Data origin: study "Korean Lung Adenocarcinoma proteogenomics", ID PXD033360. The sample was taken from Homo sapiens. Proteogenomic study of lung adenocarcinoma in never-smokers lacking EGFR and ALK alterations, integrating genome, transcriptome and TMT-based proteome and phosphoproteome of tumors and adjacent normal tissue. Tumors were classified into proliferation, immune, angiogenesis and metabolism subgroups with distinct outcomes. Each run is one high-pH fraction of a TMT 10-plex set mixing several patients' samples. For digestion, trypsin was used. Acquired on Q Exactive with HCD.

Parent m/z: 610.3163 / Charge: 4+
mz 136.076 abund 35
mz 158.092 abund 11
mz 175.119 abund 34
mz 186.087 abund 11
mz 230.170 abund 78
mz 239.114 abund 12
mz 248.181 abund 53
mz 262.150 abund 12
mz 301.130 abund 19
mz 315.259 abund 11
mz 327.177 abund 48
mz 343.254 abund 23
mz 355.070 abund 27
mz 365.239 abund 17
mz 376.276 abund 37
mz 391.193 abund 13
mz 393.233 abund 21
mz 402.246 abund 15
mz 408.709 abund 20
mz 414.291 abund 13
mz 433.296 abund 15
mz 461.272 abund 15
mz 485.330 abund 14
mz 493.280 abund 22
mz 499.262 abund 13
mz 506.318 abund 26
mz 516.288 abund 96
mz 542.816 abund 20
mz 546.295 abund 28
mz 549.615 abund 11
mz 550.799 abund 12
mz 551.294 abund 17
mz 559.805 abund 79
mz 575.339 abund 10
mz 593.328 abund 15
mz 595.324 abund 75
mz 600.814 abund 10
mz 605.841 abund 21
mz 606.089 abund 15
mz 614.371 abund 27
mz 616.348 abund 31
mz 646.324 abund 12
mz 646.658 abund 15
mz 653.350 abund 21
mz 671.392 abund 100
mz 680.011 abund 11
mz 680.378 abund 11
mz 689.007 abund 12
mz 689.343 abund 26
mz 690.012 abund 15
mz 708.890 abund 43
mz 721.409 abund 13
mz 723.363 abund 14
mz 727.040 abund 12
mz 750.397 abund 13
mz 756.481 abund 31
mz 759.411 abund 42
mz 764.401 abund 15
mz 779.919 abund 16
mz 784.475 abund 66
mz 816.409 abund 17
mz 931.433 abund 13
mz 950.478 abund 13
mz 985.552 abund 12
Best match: [+229.1629]-YISQNDM[+15.9949]IAILDYHNQVR
Reliability: 0.99
Chemical formula: C104[13C]4H169N28[15N]O33S
Monoisotopic mass: 2437.2263 Da
Precursor mass error: +4.0 ppm
Explained intensity: 31%
From protein: Peptidase inhibitor 15 (PI15, O43692)
Organism: Homo sapiens
Observed mass: 2437.236 Da
Peak annotations: y1 175.12, y3 402.25, y4 516.29, y5 653.35, y5²⁺ 327.18, y6 816.41, y6²⁺ 408.71, y7 931.43, b1 393.23, b2 506.32, b4 721.41, b6 950.48, y1-NH3 158.09, y4-NH3 499.26, b3-H2O 575.34, a1 365.24, immonium Y 136.08, cleaved tag 230.17